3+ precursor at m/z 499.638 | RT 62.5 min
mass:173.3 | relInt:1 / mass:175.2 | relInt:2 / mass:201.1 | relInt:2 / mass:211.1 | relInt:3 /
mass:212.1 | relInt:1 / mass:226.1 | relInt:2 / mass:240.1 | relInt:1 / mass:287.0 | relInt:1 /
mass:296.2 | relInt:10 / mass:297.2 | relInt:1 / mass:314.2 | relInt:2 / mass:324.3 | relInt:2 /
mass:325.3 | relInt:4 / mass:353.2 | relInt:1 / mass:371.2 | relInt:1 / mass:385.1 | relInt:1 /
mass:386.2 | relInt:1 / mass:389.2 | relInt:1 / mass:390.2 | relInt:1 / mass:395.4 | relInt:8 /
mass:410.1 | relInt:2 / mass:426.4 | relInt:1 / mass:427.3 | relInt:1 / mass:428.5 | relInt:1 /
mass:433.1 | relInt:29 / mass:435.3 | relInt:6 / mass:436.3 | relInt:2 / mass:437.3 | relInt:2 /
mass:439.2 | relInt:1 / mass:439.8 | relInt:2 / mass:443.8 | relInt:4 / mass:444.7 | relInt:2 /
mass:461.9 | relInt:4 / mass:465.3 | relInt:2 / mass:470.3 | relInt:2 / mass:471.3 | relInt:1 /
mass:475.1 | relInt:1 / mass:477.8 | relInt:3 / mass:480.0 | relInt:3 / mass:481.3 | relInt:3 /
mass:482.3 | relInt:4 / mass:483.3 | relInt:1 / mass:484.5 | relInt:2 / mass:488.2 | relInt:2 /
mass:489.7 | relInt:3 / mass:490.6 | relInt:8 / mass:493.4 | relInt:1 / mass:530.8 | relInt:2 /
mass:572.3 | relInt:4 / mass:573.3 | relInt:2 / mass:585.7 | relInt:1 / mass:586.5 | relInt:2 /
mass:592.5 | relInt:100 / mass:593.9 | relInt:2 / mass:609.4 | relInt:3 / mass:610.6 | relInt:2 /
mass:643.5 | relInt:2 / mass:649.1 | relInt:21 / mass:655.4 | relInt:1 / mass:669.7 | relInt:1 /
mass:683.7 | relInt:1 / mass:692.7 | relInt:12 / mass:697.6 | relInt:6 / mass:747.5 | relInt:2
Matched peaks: 592.5 is y10++, 395.4 is y10+++, 649.1 is y11++ +L, 433.1 is y11+++, 692.7 is y12++ +S, 482.3 is y4-H2O, 296.2 is b3-H2O, 490.6 is b9-H2O++, 483.3 is y4-H2O M+1
Proposed peptide: LSLPFPGREVILR
Probability: 0.98
PTMs: none
Elemental formula: C70H117N19O17
Theoretical neutral mass: 1495.8875 Da
Bonds covered: 3 of 12
Protein: Alpha-glucan phosphorylase (BAE27_13410, A0A1E7YJX5)
Measured neutral mass: 1495.892 Da

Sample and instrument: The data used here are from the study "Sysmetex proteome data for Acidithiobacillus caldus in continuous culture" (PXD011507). Taxon: Acidithiobacillus caldus. Acetone-precipitated proteins dissolved in urea/thiourea, reduced with DTT, alkylated with iodoacetamide, digested with LysC then trypsin, desalted on STAGE tips; nano-LC with a 180 min gradient, Orbitrap MS/MS, positive mode, data-dependent acquisition. Sample details: strain: DSM 8584; genome: GCF_000175575.2; setting: axenic continuous culture, 38 °C; medium: Mackintosh basal salt medium with 5 mM potassium tetrathionate, pH 2.0. The proteins underwent trypsin digestion. Instrument: LTQ Orbitrap Elite; fragmentation: CID. Expect fragment mass errors of up to 0.5 m/z.